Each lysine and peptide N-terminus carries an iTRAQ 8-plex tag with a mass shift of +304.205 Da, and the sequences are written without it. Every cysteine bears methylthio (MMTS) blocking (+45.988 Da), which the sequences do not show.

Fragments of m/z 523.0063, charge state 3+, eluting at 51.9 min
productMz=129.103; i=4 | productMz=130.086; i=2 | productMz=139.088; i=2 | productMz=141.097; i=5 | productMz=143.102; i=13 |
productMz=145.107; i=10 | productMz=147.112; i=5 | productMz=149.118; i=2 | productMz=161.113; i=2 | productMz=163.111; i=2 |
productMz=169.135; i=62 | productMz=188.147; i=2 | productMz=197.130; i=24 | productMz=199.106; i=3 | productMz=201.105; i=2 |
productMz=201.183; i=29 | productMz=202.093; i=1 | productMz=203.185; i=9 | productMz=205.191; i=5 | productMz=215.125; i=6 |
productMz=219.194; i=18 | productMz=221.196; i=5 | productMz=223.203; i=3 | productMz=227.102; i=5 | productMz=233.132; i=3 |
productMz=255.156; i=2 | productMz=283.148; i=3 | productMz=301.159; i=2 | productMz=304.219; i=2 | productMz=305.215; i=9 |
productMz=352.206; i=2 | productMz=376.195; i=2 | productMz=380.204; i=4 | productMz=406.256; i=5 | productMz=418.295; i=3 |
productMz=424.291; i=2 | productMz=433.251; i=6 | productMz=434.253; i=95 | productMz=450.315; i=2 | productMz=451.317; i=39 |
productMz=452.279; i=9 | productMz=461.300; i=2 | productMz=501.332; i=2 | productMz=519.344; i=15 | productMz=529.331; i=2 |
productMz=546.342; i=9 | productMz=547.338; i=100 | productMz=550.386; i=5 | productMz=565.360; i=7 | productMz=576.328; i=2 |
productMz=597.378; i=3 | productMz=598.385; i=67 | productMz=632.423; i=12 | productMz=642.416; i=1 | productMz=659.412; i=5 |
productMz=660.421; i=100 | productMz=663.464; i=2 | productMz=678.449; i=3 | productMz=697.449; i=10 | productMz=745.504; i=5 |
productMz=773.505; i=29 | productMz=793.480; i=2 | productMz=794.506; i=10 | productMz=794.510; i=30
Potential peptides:
* EILIPVFK | 99%
Modified residues: only the fixed ones | Formula: C62[13C]14H127N15[15N]2O17 | Monoisotopic mass: 1566.0006 Da | Mass error: -2.3 ppm | Explained intensity: 69% | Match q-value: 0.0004 | Protein match: ATP-citrate synthase (ACLY, P53396) | Measured neutral mass: 1565.997 Da | Order taken from the database: none
Peaks accounted for:
- y(1), 451.317
- y(2), 598.385
- y(3), 697.449
- y(4), 794.506
- b(1), 434.253
- b(2), 547.338
- b(3), 660.421
- b(4), 773.505
- b(2)-H2O, 529.331
- b(3)-H2O, 642.416
- a(1), 406.256
- a(2), 519.344
- a(3), 632.423
- int. PV-CO, 169.135
- int. PV, 197.130

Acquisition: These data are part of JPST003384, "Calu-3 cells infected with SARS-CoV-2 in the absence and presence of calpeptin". Organism: Homo sapiens. Experimental condition: strain: Calu-3; material: cells. Digestion: trypsin. Measured on TripleTOF 5600.